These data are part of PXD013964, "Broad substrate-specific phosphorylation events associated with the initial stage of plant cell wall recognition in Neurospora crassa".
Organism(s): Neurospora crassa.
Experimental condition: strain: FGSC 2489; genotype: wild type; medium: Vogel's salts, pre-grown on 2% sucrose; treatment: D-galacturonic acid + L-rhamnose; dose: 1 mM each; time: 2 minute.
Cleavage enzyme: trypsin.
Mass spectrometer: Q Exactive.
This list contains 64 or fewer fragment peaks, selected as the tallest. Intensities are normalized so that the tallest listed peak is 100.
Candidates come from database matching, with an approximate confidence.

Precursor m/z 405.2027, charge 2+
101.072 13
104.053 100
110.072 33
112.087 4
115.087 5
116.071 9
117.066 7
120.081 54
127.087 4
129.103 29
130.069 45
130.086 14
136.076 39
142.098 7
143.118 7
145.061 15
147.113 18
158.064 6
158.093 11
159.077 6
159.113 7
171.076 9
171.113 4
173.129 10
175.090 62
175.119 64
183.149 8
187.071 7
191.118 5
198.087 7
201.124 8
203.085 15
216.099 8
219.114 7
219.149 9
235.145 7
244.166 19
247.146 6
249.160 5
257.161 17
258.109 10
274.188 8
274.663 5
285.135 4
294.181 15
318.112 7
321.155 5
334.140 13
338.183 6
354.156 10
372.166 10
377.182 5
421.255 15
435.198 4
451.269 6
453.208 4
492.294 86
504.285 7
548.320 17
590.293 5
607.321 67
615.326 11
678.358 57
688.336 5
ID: MADAFVR
Confidence: secure, 99%
Mods: none
Molecular formula: C35H56N10O10S
Precursor mass error: +0.8 ppm
Matched intensity: 58%
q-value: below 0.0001
Source protein: Phosphoacetylglucosamine mutase (NCU07458, Q7SD48)
Location: 197-203
Protein's organism: Neurospora crassa
Observed mass: 808.391 Da
Ion assignments: 104.053: imm M; 112.087: imm R-17; 120.081: imm F; 158.093: y1-17; 159.077: int AD-28; 175.090: a2; 175.119: y1; 187.071: int AD; 191.118: int AF-28; 203.085: b2; 219.114: int AF; 219.149: int FV-28; 247.146: int FV; 257.161: y2-17; 258.109: int ADA; 274.188: y2; 318.112: b3; 334.140: int DAF; 421.255: y3; 492.294: y4; 590.293: y5-17; 607.321: y5; 678.358: y6